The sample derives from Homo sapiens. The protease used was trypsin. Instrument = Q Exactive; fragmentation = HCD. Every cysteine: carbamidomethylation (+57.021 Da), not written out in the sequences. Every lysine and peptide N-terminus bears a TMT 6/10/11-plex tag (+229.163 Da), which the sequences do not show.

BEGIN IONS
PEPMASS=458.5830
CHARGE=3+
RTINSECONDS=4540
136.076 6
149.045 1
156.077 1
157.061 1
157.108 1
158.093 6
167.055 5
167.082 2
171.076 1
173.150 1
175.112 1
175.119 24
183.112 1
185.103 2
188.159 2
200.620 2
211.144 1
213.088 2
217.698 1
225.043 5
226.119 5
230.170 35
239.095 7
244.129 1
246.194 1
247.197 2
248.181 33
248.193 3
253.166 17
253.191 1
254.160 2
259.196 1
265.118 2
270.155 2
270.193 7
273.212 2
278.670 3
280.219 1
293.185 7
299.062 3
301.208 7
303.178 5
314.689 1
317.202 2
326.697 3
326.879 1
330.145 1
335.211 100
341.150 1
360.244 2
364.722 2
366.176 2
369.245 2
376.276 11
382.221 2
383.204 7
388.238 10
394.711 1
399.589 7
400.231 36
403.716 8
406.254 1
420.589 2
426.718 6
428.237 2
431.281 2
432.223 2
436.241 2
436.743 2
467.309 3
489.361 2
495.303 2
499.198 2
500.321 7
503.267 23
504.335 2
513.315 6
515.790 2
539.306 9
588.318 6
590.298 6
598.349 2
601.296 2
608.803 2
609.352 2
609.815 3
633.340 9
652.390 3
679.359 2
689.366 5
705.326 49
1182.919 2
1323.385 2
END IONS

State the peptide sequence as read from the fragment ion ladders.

The precursor's neutral mass is 1372.727 Da, given m/z 458.5830 and charge 3+.

y series, read from the C-terminus, starting from water plus a proton (19.018):
y1 175.119: +156.101 = R
y2 303.178: +128.059 = Q
y3 400.231: +97.053 = P
MH+ - last y ion: 973.50 = a gap that this step does not resolve

b series (read from the N-terminus; start 1.007, a proton):
b1 301.208: +300.201 = A with the terminal +229.16
b2 388.238: +87.030 = S
b3 503.267: +115.029 = D
b4 590.298: +87.031 = S
b5 705.326: +115.028 = D

b 705.326 plus y 400.231 differs from the neutral mass plus two protons by 269.18 = tentatively L/I + R, order unknown

That gives ASDSD[269.18]PQR; these steps do not settle the rest.

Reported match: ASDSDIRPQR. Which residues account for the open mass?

269.18: IR, 269.185 by calculation
Calculated mass 1372.726 Da; observed 1372.727 Da.

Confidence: 0.99
Explained peaks: 157.108 = y1-H2O, 158.093 = y1-NH3, 175.119 = y1, 200.620 = y3 2+, 226.119 = int PQ, 230.170 = whole tag, 254.160 = int RP, 270.155 = y4-NH3 2+, 270.193 = int IR, 273.212 = a1, 278.670 = y4 2+, 301.208 = b1, 303.178 = y2, 326.697 = y5-NH3 2+, 335.211 = y5 2+, 360.244 = a2, 382.221 = y3-H2O, 383.204 = y3-NH3, 388.238 = b2, 400.231 = y3, 436.241 = y7 2+, 436.743 = y7 2+ 13C, 495.303 = int IRPQ, 503.267 = b3, 539.306 = y4-NH3, 590.298 = b4, 652.390 = y5-NH3, 705.326 = b5